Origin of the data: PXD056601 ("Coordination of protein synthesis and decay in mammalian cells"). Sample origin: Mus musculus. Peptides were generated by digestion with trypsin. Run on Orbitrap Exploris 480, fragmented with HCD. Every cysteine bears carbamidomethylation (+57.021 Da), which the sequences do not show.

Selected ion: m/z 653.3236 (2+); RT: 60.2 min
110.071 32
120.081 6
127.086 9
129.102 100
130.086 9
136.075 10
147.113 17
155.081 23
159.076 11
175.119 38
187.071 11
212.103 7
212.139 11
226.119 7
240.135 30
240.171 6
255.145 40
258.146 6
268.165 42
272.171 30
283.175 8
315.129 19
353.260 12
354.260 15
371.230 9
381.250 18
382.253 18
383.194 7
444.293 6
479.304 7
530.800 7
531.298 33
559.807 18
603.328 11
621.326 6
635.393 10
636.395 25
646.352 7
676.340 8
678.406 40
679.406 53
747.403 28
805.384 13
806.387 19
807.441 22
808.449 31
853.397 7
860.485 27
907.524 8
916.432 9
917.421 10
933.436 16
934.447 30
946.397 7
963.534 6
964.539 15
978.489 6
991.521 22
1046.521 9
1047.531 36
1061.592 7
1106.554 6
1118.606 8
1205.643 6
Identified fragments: y1 at 175.119, y5 at 646.352, y6 at 747.403, y7 at 860.485, y8 at 991.521, b2 at 187.071, b3 at 315.129, a2 at 159.076
Shortlist:
- DAQMLTEDVKR (prob. 0.90)
Elemental formula: C53H92N16O20S
Theoretical neutral mass: 1304.6395 Da
Explained intensity: 14%
Cleavages seen: 6 of 10
Protein's organism: Mus musculus
Neutral mass: 1304.633 Da